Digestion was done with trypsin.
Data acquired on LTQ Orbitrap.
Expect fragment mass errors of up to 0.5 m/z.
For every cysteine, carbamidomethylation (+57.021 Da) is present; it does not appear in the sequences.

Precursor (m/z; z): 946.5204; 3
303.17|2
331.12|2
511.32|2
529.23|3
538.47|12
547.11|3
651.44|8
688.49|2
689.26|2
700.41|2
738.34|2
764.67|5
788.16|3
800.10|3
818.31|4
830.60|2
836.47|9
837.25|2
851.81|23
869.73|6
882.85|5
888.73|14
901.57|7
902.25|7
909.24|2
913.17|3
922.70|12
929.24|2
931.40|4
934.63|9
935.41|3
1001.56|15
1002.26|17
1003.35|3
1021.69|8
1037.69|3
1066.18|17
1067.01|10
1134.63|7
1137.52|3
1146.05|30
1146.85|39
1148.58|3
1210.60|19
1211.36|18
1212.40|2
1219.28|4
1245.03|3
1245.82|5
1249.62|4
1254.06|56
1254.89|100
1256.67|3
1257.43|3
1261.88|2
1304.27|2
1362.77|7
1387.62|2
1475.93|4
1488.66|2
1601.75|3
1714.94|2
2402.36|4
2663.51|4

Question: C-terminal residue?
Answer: R, arginine.

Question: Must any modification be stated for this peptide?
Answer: No modification to report.

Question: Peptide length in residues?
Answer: The peptide is 26 residues long.

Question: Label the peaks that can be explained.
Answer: 1254.06: y22++; 1146.05: y20++; 851.81: y7+; 1210.60: y21++ or b23-H2O++; 1066.18: y19++; 1001.56: y18++; 888.73: y24+++; 538.47: y4+; 922.70: y8+; 836.47: b8+; 651.44: y5+; 1021.69: y9+; 901.57: y16++; 1134.63: y10+; 1362.77: b13+; 869.73: y23+++; 764.67: y6+; 2402.36: y21-H2O+; 818.31: b8-H2O+; 1249.62: y11+; 931.40: b9-H2O+; 1219.28: b23++; 547.11: b6+; 788.16: y14++; 529.23: b6-H2O+; 1037.69: b20++; 303.17: a4+; 331.12: b4+; 689.26: b7-H2O+

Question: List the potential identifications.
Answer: SSGVSECEISVQVLLDIVASLLHILR
ID confidence: 99%

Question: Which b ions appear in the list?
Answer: b4, b6, b8, b13, b20 and b23.

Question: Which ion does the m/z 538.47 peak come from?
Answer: At m/z 538.47 the ion is y4+, which denotes the last 4 residues (HILR), charge 1+.

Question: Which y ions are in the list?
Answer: y4, y5, y6, y7, y8, y9, y10, y11, y14, y16, y18, y19, y20, y22, y23 and y24.